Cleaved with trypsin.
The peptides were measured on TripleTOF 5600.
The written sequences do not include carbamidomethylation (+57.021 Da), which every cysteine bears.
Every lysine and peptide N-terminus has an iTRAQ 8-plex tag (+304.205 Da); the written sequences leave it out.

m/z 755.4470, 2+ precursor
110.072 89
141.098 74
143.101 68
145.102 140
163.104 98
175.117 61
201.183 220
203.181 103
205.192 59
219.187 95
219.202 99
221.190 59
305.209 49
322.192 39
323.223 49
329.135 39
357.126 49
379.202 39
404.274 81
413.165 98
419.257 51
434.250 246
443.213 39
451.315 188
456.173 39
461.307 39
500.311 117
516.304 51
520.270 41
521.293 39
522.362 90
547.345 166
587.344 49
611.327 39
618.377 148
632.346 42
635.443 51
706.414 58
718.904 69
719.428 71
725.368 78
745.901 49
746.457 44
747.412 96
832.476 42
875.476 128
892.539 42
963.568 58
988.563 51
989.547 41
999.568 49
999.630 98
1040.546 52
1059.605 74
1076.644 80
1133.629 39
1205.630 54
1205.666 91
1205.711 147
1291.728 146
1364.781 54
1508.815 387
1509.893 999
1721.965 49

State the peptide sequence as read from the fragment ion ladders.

The precursor sits at m/z 755.4470 with charge 2+, so the neutral mass is 1508.879 Da.

From the C-terminus, the y series, with water plus one proton (19.018) as its origin:
y1 451.315: +432.297 = K(+304.21)
y2 522.362: +71.047 = A
y3 635.443: +113.081 = L/I
y5 892.539: +257.096 = possibly C(+57.02) + P, or E + Q (order not shown)
y6 963.568: +71.029 = A
y7 1076.644: +113.076 = L/I
Remainder from the last y ion to MH+: 433.24 = E with the terminal +304.21

Beginning at a proton (1.007), read the b ions from the N-terminus:
b1 434.250: +433.243 = E with the terminal +304.21
b2 547.345: +113.095 = L/I
b3 618.377: +71.032 = A
b4 747.412: +129.035 = E
b5 875.476: +128.064 = Q
b6 988.563: +113.087 = L/I
b7 1059.605: +71.042 = A
Delta (MH+ - H2O - last b): 432.27 = K(+304.21)

Peptide matched to the spectrum: ELAEQIAK, computed mass 1508.902 Da. The ladders do not distinguish L from I.

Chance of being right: 99%
Fragment ions: 451.315 -> y1, 522.362 -> y2, 635.443 -> y3, 892.539 -> y5, 963.568 -> y6, 1076.644 -> y7, 434.250 -> b1, 547.345 -> b2, 618.377 -> b3, 747.412 -> b4, 875.476 -> b5, 988.563 -> b6, 1059.605 -> b7, 719.428 -> a4, 746.457 -> parent-18^2